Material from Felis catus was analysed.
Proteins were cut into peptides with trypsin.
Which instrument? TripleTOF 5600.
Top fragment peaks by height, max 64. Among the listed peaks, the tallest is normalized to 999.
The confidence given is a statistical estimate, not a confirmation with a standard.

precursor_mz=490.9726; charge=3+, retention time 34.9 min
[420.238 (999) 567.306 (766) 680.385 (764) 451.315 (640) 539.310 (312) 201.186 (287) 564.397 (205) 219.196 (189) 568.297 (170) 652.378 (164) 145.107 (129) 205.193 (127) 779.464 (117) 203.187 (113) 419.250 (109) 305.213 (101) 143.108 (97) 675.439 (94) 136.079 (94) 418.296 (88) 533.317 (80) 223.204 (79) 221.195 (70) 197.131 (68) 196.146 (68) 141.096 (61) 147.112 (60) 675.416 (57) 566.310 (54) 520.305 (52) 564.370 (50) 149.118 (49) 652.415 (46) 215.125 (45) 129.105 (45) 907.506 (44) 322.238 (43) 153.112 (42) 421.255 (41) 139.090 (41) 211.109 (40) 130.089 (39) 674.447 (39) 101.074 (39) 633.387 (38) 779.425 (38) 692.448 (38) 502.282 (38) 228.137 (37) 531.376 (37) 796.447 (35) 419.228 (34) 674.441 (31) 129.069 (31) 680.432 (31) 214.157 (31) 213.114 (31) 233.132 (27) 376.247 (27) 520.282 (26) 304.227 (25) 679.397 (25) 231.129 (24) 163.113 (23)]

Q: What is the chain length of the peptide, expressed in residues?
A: Its length is 7 residues.

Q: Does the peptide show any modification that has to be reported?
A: Yes, this peptide carries an iTRAQ 8-plex tag on the N-terminus and an iTRAQ 8-plex tag on K7.

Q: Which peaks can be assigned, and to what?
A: 420.238 is b1, 451.315 is y1, 539.310 is a2, 564.397 is y2, 567.306 is b2, 674.447 is y3-H2O, 675.439 is y3-NH3, 680.385 is b3, 692.448 is y3, 779.464 is b4, 907.506 is b5

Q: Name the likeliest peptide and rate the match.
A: (itraq8)-DFLVQIK(itraq8)
Reliability: very strong
Could also be: none found

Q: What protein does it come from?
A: Importin N-terminal domain-containing protein (XPO1, A0ABI7VS72), residues 1017 to 1023.

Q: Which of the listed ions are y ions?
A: y1, y2 and y3.